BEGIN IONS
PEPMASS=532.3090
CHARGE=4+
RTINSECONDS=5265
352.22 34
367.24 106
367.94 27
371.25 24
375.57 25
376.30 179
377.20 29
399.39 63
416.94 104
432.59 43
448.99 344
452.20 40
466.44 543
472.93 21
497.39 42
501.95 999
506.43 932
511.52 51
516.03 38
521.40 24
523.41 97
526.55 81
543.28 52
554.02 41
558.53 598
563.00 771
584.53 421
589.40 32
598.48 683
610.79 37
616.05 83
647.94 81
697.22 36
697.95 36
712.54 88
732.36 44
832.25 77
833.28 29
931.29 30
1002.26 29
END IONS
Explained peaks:
y1: 376.30
y2(2+): 367.24
y3(2+): 448.99
y4(2+): 506.43
y5(2+): 563.00
y6(2+): 598.48
y7(2+): 647.94
y8(2+): 712.54
b3: 543.28
b5: 832.25
b5(2+): 416.94
b6: 931.29
b6(2+): 466.44
b7(2+): 501.95
b8(2+): 558.53
b9(2+): 616.05
y1 13C: 377.20
b5 13C: 833.28
Peptide: (tmt)-EAIC(cam)EVALDYK(tmt)K(tmt) - 99%
Mods: a TMT 6/10/11-plex tag on the N-terminus, carbamidomethylation on C4, a TMT 6/10/11-plex tag on K11 and a TMT 6/10/11-plex tag on K12
Calculated monoisotopic mass: 2125.2062 Da
Matched intensity: 82%
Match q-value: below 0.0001
Organism: Mus musculus
Measured neutral mass: 2125.207 Da
Residues whose order the peaks leave open: E1-I3

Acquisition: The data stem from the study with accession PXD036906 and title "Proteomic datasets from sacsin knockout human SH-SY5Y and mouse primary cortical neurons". The sample under study is from Mus musculus. The proteins were cleaved with trypsin. Fragmentation method: CID. Fragments were measured at unit resolution, so match them within 0.5 m/z.